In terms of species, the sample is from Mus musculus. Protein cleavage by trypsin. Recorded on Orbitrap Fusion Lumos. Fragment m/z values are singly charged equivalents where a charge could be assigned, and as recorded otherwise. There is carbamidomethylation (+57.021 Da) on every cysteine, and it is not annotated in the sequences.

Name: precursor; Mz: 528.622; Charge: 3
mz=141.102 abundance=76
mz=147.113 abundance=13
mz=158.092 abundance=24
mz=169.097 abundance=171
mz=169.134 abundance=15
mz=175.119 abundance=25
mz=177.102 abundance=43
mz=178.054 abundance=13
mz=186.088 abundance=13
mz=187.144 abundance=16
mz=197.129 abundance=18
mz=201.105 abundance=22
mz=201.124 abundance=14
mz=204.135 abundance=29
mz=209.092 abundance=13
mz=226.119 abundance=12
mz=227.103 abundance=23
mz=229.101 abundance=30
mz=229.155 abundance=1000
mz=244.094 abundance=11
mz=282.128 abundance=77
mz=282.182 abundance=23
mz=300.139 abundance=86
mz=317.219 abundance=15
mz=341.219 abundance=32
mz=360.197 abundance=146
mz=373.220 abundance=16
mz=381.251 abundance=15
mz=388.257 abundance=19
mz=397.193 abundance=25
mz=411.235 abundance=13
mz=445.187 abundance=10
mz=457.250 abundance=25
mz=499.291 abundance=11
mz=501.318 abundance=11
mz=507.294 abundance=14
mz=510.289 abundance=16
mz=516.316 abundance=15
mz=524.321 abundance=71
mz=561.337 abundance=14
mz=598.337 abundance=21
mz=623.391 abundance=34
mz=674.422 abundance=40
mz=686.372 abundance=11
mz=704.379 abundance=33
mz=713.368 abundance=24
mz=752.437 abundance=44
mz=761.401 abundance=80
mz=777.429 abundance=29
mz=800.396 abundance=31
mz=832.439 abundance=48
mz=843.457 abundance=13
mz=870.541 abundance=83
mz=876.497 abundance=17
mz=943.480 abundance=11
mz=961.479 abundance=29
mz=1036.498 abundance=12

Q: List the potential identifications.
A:
1. NKPAIVEAGGMQALGK [99%]

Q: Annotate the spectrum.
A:
ion	m/z
y1	147.113
y2	204.135
y3	317.219
y4	388.257
y5	516.316
y7	704.379
y8	761.401
y9	832.439
y10	961.479
b4	411.235
b5	524.321
b6	623.391
b7	752.437
y5-NH3	499.291
b2-NH3	226.119
b5-NH3	507.294

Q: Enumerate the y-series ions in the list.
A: y1, y2, y3, y4, y5, y7, y8, y9 and y10.